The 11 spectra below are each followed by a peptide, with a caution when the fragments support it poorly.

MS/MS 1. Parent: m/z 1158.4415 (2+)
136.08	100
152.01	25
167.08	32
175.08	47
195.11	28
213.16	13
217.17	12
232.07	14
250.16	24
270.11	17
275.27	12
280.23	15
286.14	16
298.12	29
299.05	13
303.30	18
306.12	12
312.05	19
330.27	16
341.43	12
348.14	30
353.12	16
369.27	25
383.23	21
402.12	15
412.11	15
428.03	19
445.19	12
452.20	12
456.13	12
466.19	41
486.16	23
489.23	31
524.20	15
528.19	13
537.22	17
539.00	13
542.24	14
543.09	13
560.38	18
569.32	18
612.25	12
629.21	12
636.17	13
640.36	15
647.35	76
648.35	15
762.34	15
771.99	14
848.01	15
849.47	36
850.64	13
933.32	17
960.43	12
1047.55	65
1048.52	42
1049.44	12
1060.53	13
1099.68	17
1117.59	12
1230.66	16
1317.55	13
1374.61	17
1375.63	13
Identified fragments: none made
Possible sequences: none found

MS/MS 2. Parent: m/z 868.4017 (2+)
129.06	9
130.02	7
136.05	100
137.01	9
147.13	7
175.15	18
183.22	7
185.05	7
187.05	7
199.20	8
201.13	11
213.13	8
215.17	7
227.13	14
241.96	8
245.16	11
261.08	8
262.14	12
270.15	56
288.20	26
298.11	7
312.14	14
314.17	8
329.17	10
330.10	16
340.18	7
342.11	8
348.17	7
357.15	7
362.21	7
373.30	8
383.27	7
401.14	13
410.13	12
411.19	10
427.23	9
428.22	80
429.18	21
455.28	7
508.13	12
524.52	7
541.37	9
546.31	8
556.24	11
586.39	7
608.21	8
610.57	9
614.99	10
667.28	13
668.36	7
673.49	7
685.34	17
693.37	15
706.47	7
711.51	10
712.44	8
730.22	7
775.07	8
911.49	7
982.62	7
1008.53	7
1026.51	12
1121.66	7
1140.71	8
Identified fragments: y_4-H3PO4 428.22; b_3-H2O 270.15; b_3 288.20; y_3 429.18; y_1 or b_2 175.15; b_4 401.14; y_2 262.14; y_4-H2O 508.13; y_2-NH3 245.16; y_5-H3PO4 541.37; a_4 373.30; b_4-H2O 383.27; a_2 147.13
Possible sequences:
- SSLLLDTVTS[+79.9663]IPS[+79.9663]SR	30%
- SSLLLDTVT[+79.9663]SIPS[+79.9663]SR	30%
- SSLLLDT[+79.9663]VTSIPS[+79.9663]SR	25%
The peaks do not settle the modification site.

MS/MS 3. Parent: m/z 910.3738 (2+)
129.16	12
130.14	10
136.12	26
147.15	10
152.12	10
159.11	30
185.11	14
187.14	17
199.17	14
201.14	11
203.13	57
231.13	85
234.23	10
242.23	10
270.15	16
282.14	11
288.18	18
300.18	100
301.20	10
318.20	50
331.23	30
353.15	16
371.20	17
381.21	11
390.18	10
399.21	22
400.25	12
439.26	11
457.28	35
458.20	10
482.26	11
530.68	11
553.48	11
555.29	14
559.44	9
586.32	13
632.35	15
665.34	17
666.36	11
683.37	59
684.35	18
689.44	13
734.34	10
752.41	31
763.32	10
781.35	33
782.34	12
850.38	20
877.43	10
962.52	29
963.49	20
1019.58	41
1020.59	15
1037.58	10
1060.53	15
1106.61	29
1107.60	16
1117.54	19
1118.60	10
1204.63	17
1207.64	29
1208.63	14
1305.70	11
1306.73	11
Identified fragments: b_3-H2O 300.18; b_2 231.13; y_7-H3PO4 683.37; a_2 203.13; b_3 318.20; y_5-H3PO4 457.28; y_7 781.35; y_3 331.23; b_4-H2O 399.21; y_8-H3PO4 850.38; y_11-H3PO4 1117.54; y_12-H3PO4 1204.63; y_10-H3PO4 1060.53; y_5 555.29; y_6-H3PO4 586.32; y_7 M+1 782.34; y_1-H2O 129.16; y_9-H3PO4(2+) 482.26; y_13-H3PO4 M+1 1306.73; y_13-H3PO4 1305.70; y_1 147.15; y_5-H3PO4 M+1 458.20; y_11-H3PO4 M+1 1118.60; y_7-H2O 763.32; y_2 234.23; y_11-H3PO4(2+) 559.44
Possible sequences:
- TESVTSGPLS[+79.9663]PEGS[+79.9663]PSK	98%

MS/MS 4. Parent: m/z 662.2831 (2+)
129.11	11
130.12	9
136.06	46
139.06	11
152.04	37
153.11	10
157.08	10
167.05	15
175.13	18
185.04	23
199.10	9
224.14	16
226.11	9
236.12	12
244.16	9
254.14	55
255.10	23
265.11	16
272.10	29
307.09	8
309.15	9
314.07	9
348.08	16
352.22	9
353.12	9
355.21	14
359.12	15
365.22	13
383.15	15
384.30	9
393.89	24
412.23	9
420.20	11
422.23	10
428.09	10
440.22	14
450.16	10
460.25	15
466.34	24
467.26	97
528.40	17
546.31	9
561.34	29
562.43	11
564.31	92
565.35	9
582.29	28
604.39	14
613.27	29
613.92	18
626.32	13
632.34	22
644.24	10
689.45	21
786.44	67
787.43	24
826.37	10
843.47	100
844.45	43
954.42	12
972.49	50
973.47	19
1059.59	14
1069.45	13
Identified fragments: y_9 843.47; y_8 786.44; b_3-H3PO4 or y_2-H2O 254.14; y_10 972.49; y_9 M+1 844.45; parent-H3PO4(2+) 613.27; y_2 272.10; y_5 561.34; y_8(2+) 393.89; y_8 M+1 787.43; y_6 632.34; y_7 689.45; y_10 M+1 973.47; y_1 175.13; b_2 265.11; b_4-H3PO4 383.15; b_2-H3PO4 167.05; y_3 359.12; y_4 460.25; b_5-H3PO4 440.22; y_11 1059.59; b_11-H3PO4 954.42; y_5 M+1 562.43; y_9(2+) 422.23; y_1-H2O 157.08; b_3 352.22
Possible sequences:
- S[+79.9663]PSEGPGATTSPR	95%

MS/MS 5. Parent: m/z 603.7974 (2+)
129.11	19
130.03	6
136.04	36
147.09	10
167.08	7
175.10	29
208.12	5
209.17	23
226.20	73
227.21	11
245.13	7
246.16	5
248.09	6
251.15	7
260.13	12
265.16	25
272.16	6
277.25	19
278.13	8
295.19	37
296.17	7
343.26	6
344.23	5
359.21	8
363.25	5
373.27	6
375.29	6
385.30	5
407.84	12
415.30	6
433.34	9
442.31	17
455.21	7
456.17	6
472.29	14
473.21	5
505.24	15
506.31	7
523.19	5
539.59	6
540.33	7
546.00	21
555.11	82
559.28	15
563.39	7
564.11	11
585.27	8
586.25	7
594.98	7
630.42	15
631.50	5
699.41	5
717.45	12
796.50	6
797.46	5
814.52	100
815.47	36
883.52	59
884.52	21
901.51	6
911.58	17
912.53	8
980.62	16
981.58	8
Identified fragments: y_8 814.52; parent-H3PO4(2+) 555.11; b_2 226.20; y_9-H3PO4 883.52; b_3-H3PO4 295.19; y_8 M+1 815.47; y_1 175.10; b_2-NH3 209.17; y_9-H3PO4 M+1 884.52; y_9-H3PO4(2+) 442.31; y_10-H3PO4 980.62; y_5 or b_5-H2O 559.28; y_6 630.42; y_4 472.29; y_8(2+) or b_8-H2O(2+) 407.84; y_7 717.45; y_7(2+) or b_7-H2O(2+) 359.21; parent-H2O(2+) 594.98; y_4-NH3 455.21; y_8-H2O 796.50; y_3 375.29; b_2-H2O 208.12; y_6 M+1 631.50; y_7-H2O 699.41
Possible sequences:
- KPS[+79.9663]PSASPTVR	99%

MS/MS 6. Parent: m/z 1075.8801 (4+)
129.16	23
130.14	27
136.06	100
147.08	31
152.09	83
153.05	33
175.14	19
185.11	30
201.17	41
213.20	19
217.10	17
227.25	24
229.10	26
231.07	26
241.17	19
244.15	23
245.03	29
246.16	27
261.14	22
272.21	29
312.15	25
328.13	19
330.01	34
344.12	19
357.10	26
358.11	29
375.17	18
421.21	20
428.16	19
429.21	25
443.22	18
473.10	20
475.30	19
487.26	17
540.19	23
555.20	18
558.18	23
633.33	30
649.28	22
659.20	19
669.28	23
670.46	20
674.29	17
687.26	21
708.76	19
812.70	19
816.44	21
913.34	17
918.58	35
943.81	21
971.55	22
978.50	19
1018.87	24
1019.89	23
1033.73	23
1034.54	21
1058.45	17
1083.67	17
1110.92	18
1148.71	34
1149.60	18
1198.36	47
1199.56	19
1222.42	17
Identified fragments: none made
Possible sequences: unidentified

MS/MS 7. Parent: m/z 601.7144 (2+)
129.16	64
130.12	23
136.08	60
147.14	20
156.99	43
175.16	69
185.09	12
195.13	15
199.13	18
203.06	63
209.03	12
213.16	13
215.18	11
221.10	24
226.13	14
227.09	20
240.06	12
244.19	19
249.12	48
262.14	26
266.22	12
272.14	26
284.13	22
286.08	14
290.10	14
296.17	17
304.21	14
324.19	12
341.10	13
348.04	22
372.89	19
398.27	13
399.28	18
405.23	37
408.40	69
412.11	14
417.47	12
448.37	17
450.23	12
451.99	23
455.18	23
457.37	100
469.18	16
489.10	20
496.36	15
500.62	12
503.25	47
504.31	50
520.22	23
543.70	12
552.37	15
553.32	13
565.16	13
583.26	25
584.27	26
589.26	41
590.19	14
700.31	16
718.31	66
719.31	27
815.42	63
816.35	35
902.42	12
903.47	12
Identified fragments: y_7(2+) 457.37; y_1 175.16; y_6-H3PO4 718.31; b_2 203.06; y_7-H3PO4 815.42; y_4-NH3 503.25; y_5-H3PO4 589.26; y_3 405.23; y_6-H3PO4 M+1 719.31; b_3-H2O 272.14; a_3 262.14; y_4 520.22; b_7-H3PO4 700.31; y_2 304.21; b_3 290.10; y_5-H3PO4 M+1 590.19; b_2-H2O 185.09; y_8-H3PO4 902.42
Possible sequences:
- SDSPES[+79.9663]DTER	99%

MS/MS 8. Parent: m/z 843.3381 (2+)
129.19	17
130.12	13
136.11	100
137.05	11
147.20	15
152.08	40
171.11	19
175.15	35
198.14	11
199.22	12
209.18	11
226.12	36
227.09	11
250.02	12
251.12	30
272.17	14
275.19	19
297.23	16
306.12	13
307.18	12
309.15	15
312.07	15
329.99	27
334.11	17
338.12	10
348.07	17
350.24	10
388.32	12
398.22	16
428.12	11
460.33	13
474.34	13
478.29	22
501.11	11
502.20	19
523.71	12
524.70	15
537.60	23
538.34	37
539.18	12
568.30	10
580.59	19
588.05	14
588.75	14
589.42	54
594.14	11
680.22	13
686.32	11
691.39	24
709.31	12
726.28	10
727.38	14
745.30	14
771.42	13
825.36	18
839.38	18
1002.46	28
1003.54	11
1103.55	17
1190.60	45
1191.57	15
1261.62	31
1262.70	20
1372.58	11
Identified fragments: imm(Y) 136.11; y_10-H3PO4 1190.60; y_1 175.15; y_11-H3PO4 1261.62; y_8-H3PO4 1002.46; y_4 478.29; y_11-H3PO4 M+1 1262.70; a_2 171.11; y_7-H3PO4 839.38; y_9-H3PO4 1103.55; b_4 398.22; y_10-H3PO4 M+1 1191.57; b_3-H2O 309.15; y_2-H2O 272.17; y_11(2+) 680.22; y_7-H2O(2+) or y_4-H2O 460.33; b_2 199.22; y_8-H3PO4 M+1 1003.54; b_6-H2O 568.30
Possible sequences:
- TPQASTYS[+79.9663]YETSDR	45%
- TPQASTYSYETS[+79.9663]DR	35%
- TPQASTYSYET[+79.9663]SDR	20%
The peaks do not settle the modification site.

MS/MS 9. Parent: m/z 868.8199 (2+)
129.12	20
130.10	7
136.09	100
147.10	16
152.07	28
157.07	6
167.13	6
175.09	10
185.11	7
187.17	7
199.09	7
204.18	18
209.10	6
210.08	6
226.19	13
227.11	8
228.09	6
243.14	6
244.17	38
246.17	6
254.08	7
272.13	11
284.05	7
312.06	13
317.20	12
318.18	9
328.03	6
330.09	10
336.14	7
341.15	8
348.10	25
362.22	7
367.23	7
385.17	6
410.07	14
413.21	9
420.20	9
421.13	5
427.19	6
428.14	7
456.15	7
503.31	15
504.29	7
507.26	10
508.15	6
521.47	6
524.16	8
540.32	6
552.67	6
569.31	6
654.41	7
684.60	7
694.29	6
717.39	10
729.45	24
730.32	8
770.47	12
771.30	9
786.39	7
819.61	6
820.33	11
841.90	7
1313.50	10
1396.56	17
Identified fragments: none made
Possible sequences: none found

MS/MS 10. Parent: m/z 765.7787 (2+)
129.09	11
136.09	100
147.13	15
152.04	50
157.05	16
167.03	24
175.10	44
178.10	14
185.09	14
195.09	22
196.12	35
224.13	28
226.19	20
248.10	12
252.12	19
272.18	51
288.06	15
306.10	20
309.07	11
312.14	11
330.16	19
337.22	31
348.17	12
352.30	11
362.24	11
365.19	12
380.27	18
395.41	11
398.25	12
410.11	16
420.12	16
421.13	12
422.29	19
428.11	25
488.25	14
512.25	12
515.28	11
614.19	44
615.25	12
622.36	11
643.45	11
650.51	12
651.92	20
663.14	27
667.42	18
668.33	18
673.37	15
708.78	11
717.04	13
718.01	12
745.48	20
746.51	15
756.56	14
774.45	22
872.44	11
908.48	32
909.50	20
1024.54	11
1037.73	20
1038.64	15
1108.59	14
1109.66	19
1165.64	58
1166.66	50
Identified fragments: imm(Y) 136.09; y_2 272.18; y_1 175.10; y_7-H3PO4(2+) 337.22; b_3-H3PO4 224.13; y_8-H3PO4 774.45; y_1-H2O 157.05; y_7-H3PO4 673.37; parent-H3PO4(2+) 717.04; b_5-H3PO4 398.25; y_5-H3PO4 515.28; y_8 872.44; y_10-H3PO4 1024.54
Possible sequences:
- GS[+79.9663]PSSYTSASSS[+79.9663]PR	50%
- GSPS[+79.9663]SYTSASSS[+79.9663]PR	30%
- GSPSS[+79.9663]YTSASSS[+79.9663]PR	5%
- GS[+79.9663]PSSYTSASS[+79.9663]SPR	5%
The peaks do not settle the modification site.

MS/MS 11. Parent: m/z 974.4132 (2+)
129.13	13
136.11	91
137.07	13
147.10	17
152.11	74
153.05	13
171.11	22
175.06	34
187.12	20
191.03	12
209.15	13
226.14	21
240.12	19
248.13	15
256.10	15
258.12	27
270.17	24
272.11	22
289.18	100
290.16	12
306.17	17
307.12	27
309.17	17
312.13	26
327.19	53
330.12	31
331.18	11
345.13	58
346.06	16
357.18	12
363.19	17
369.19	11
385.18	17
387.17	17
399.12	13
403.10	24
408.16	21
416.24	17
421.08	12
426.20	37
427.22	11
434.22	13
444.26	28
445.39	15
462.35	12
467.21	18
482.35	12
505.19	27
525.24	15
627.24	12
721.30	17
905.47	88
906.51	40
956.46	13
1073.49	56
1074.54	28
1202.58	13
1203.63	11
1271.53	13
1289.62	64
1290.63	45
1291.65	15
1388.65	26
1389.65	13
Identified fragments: y_2 289.18; y_8 905.47; y_12-H3PO4 1289.62; b_4-H2O 345.13; y_10-H3PO4 1073.49; y_12-H3PO4 M+1 1290.63; y_8 M+1 906.51; y_1 or b_2 175.06; b_5-H2O 444.26; y_10-H3PO4 M+1 1074.54; y_4 505.19; b_3-H2O 258.12; y_13-H3PO4 1388.65; y_2-NH3 272.11; y_3-NH3 387.17; b_4 363.19; y_6 721.30; a_2 147.10; a_3 248.13; y_13-H3PO4 M+1 1389.65; a_5 434.22; y_11-H3PO4 1202.58; b_5 462.35; y_11-H3PO4 M+1 1203.63
Possible sequences:
- SSTSVVSEVS[+79.9663]PSSETDNR	95%

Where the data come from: The sample is from Mus musculus. The mass spectrometer was Orbitrap Fusion Lumos. Fragment masses are of low resolution, good to about 0.5 m/z.